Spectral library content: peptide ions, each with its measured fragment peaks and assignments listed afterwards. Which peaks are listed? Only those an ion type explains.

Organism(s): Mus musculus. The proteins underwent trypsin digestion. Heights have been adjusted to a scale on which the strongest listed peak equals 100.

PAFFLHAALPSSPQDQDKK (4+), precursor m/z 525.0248
"120.081","100" (immonium F)
"428.228","40" (b8++)
"858.428","40" (y7)
"129.102","39" (y1-H2O)
"855.459","28" (b8)
"429.717","28" (y7++)
"110.072","27" (immonium H)
"357.192","24" (b6++)
"968.531","24" (b9)
"484.771","24" (b9++)
"275.208","23" (y2)
"141.101","23" (a2)
"633.316","23" (y5)
"392.711","21" (b7++)
"147.113","21" (y1)
"169.097","17" (b2)
"565.278","12" (y10++)
"584.229","12" (internal-PQDQD)
"761.375","12" (y6)
"784.401","11" (b7)
"130.086","11" (y1-NH3)
"567.806","10" (b11-H2O++)
"744.353","8" (y6-NH3)
"463.233","8" (b4)
"1129.535","7" (y10)
"518.296","7" (y4)
"743.361","7" (y6-H2O)
"316.166","6" (b3)
"1032.494","6" (y9)
"473.231","6" (y8++)
"576.312","6" (b5)
"390.234","5" (y3)
Estimated probability: 99%

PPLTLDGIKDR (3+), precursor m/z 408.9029
"175.119","100" (y1)
"917.504","94" (y8)
"418.241","88" (y3)
"588.346","77" (y5)
"703.372","71" (y6)
"294.677","69" (y5++)
"564.326","52" (y10++)
"459.256","49" (y8++)
"816.456","44" (y7)
"376.552","39" (y10+++)
"515.797","35" (y9++)
"312.191","32" (internal-PLT)
"290.145","25" (y2)
"1030.588","22" (y9)
"637.356","22" (b6)
"531.329","20" (y4)
"555.321","20" (y10-H2O++)
"294.181","14" (internal-PLT-H2O)
"352.189","12" (y6++)
"209.624","11" (y3++)
"522.322","10" (b5)
"308.196","10" (b3)
"506.790","8" (y9-H2O++)
"266.165","8" (y4++)
"450.251","7" (y8-H2O++)
"403.230","7" (prec-NH3+++)
"201.109","6" (y3-NH3++)
"112.088","6" (immonium R-NH3)
"330.166","6" (internal-TLD)
"158.092","6" (y1-NH3)
Estimated probability: 99%

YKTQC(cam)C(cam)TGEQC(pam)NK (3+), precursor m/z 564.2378
"129.102","100" (y1-H2O)
"136.075","61" (immonium Y)
"749.326","45" (y6)
"133.043","30" (immonium C(cam))
"435.204","23" (y3)
"546.229","19" (y4-NH3)
"850.370","16" (y7)
"292.165","15" (b2)
"261.155","13" (y2)
"390.145","11" (internal-TQC(cam))
"147.113","11" (y1)
"692.302","11" (y5)
"341.154","7" (b5++)
"130.087","6" (y1-NH3)
"545.249","6" (y4-H2O)
"102.055","6" (immonium E)
"315.130","6" (internal-GEQ)
"393.216","5" (b3)
"101.071","5" (immonium Q)
"755.804","5" (y12-NH3++)
"681.299","5" (b5)
"764.326","5" (y12++)
"1010.407","4" (y8)
"732.308","4" (y6-NH3)
"521.273","4" (b4)
Estimated probability: 90%